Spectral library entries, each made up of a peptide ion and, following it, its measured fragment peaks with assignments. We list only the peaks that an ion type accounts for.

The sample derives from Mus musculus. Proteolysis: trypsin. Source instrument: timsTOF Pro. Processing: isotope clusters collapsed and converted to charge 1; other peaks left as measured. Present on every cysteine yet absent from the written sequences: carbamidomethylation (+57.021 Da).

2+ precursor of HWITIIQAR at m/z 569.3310
• 246.155 → 3.5 y2
• 296.149 → 14.3 a2
• 324.144 → 20.3 b2
• 419.219 → 3.9 b3-H2O
• 437.230 → 7.1 b3
• 487.302 → 3.4 y4
• 600.382 → 8.5 y5
• 651.362 → 4.4 b5
• 701.429 → 62.4 y6
• 796.501 → 3.3 y7-H2O
• 814.514 → 100.0 y7
• 1000.591 → 54.7 y8
• 1137.652 → 57.1 precursor
Est. probability: 99%

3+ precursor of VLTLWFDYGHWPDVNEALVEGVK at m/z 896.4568
• 296.197 → 5.9 b3-H2O
• 314.206 → 12.8 b3
• 399.295 → 6.4 a4
• 401.214 → 2.9 int TLW
• 409.280 → 10.5 b4-H2O
• 427.290 → 8.9 b4
• 531.310 → 2.1 y5
• 585.372 → 3.4 a5
• 595.359 → 3.5 b5-H2O
• 613.369 → 13.5 b5
• 715.432 → 5.9 y7
• 742.427 → 2.7 b6-H2O
• 760.436 → 2.8 b6
• 844.472 → 2.0 y8
• 986.962 → 2.0 b16++
• 1269.666 → 10.1 y12
• 1400.679 → 2.9 b11-H2O
• 1418.691 → 2.7 b11
• 1649.817 → 7.6 y15
• 1812.901 → 10.3 y16
• 1927.915 → 19.2 y17
• 2074.982 → 74.1 y18
• 2243.054 → 2.1 y19-H2O
• 2261.062 → 100.0 y19
• 2374.145 → 28.9 y20
• 2475.189 → 66.2 y21
• 2687.353 → 96.5 precursor
Est. probability: 99%

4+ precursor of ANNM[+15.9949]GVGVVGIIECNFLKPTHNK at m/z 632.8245
• 398.216 → 4.7 y3
• 551.191 → 5.1 int ECNF
• 596.313 → 25.2 y5
• 603.256 → 12.9 b6
• 643.250 → 13.1 b7-NH3
• 660.275 → 32.3 b7
• 685.340 → 5.8 y11-H2O++
• 724.406 → 15.9 y6
• 731.348 → 7.2 a8
• 742.320 → 12.4 b8-NH3
• 759.342 → 22.3 b8
• 915.434 → 11.3 b10
• 1258.633 → 19.7 y10
• 1387.676 → 38.0 y11
• 1500.757 → 53.8 y12
• 1613.854 → 18.7 y13
• 1670.865 → 100.0 y14
Est. probability: 99%

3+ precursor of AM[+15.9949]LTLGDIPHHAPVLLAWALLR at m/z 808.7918
• 219.081 → 3.9 b2
• 332.162 → 5.2 b3
• 415.200 → 7.8 b4-H2O
• 433.211 → 9.2 b4
• 443.215 → 2.8 int PHHA
• 472.324 → 1.8 y4
• 518.300 → 5.2 a5
• 528.284 → 7.7 b5-H2O
• 546.293 → 4.1 b5
• 658.402 → 6.1 y5
• 729.439 → 8.6 y6
• 813.416 → 3.2 b8-H2O
• 831.428 → 2.3 b8
• 842.525 → 4.7 y7
• 955.602 → 2.2 y8
• 1138.597 → 1.9 b11-CH4SO
• 1151.730 → 9.8 y10
• 1202.603 → 2.5 b11
• 1222.761 → 1.7 y11
• 1273.635 → 9.9 b12
• 1359.826 → 5.0 y12
• 1370.694 → 2.0 b13
• 1469.757 → 7.5 b14
• 1582.843 → 5.1 b15
• 1695.915 → 6.7 b16
• 1707.022 → 13.9 y15
• 1879.067 → 61.4 y17
• 1992.151 → 46.8 y18
• 2093.198 → 65.3 y19
• 2188.275 → 2.9 y20-H2O
• 2206.283 → 72.6 y20
• 2353.316 → 7.7 y21
• 2424.351 → 100.0 precursor
Est. probability: 99%